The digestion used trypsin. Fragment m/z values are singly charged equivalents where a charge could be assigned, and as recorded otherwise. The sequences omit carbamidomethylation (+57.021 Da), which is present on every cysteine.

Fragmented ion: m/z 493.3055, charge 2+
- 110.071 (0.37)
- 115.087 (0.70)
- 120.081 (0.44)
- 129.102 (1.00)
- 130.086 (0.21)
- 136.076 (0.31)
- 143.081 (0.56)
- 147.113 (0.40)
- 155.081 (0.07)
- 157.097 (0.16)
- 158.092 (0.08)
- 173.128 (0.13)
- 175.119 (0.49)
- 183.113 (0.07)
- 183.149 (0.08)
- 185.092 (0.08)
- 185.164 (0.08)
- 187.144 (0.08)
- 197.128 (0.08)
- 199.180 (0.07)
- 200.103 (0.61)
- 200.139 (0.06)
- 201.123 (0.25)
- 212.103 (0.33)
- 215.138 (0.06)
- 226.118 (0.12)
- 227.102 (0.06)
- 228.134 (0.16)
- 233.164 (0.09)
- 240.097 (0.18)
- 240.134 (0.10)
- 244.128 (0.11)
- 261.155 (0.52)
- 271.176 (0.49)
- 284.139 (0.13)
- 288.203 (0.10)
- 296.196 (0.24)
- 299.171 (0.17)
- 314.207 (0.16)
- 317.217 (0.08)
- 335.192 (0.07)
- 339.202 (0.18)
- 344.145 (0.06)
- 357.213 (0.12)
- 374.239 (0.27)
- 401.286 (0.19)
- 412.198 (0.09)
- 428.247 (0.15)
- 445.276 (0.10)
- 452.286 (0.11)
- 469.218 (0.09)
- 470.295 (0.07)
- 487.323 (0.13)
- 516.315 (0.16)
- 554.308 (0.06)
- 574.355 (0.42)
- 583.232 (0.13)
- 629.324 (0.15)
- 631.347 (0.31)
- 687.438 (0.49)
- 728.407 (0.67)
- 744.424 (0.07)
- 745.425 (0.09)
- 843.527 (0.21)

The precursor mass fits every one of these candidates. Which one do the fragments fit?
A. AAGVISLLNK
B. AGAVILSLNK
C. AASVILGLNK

Pick A, AAGVISLLNK. b and y ions matched to peaks: 10 for A, 7 for B and 5 for C.

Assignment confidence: 0.99
Identified fragments:
| m/z | ion |
|---|---|
| 115.087 | a2 |
| 129.102 | y1-H2O |
| 130.086 | y1-NH3 |
| 143.081 | b2 |
| 147.113 | y1 |
| 200.103 | b3 |
| 228.134 | int. AGV |
| 244.128 | y2-NH3 |
| 261.155 | y2 |
| 271.176 | a4 |
| 296.196 | int. ISL-H2O |
| 299.171 | b4 |
| 314.207 | int. ISL |
| 357.213 | y3-NH3 |
| 374.239 | y3 |
| 428.247 | int. SLLN |
| 470.295 | y4-NH3 |
| 487.323 | y4 |
| 574.355 | y5 |
| 687.438 | y6 |
| 843.527 | y8 |